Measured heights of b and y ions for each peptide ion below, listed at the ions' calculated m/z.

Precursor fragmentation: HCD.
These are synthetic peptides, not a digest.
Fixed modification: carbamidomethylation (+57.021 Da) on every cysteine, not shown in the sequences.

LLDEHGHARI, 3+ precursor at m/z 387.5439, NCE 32
132.102	41.14 "y1"
288.203	9.17 "y2"
345.693	74.22 "y6²⁺"
359.240	13.45 "y3"
410.215	18.99 "y7²⁺"
467.728	70.56 "y8²⁺"
496.299	27.78 "y4"
524.270	19.54 "y9²⁺"
553.320	100.00 "y5"
690.379	24.95 "y6"

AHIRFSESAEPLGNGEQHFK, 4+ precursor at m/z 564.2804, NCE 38
147.113	28.52 "y1"
209.103	63.72 "b2"
239.648	2.23 "b4²⁺"
294.181	33.52 "y2"
322.187	13.43 "b3"
356.698	3.45 "b6²⁺"
373.185	8.04 "y6²⁺"
421.219	24.11 "b7²⁺"
430.206	4.19 "y7²⁺"
431.240	36.96 "y3"
458.717	4.20 "y8²⁺"
464.735	100.00 "b8²⁺"
478.288	3.81 "b4"
500.254	67.09 "b9²⁺"
515.259	4.53 "y9²⁺"
559.299	11.69 "y4"
563.786	3.85 "y10²⁺"
564.775	68.12 "b10²⁺"
613.302	6.79 "b11²⁺"
688.341	12.00 "y5"
698.354	2.76 "b13²⁺"
712.389	7.51 "b6"
728.359	2.85 "y19³⁺"
745.363	29.98 "y6"
841.432	28.44 "b7"
859.406	13.26 "y7"
916.427	48.85 "y8"
928.464	27.34 "b8"
999.501	50.00 "b9"
1029.511	12.18 "y9"
1126.564	3.71 "y10"
1128.543	31.10 "b10"

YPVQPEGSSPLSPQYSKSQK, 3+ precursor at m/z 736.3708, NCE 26
147.113	5.69 "y1"
261.123	11.13 "b2"
360.192	12.14 "b3"
362.203	6.31 "y3"
370.701	1.29 "y6²⁺"
483.256	94.58 "y8²⁺"
488.250	32.98 "b4"
526.772	35.52 "y9²⁺"
577.330	6.77 "y5"
631.841	20.58 "y11²⁺"
675.357	3.63 "y12²⁺"
714.346	1.35 "b6"
740.394	12.71 "y6"
747.383	6.02 "y14²⁺"
858.399	3.57 "b8"
860.431	100.00 "y16²⁺"
868.452	5.42 "y7"
924.460	13.71 "y17²⁺"
945.431	33.94 "b9"
965.505	64.36 "y8"
973.995	13.12 "y18²⁺"
1022.521	4.03 "y19²⁺"
1031.000	4.39 "b19²⁺"
1052.537	21.19 "y9"
1155.568	12.42 "b11"
1165.621	1.54 "y10"
1242.600	19.36 "b12"
1262.674	3.19 "y11"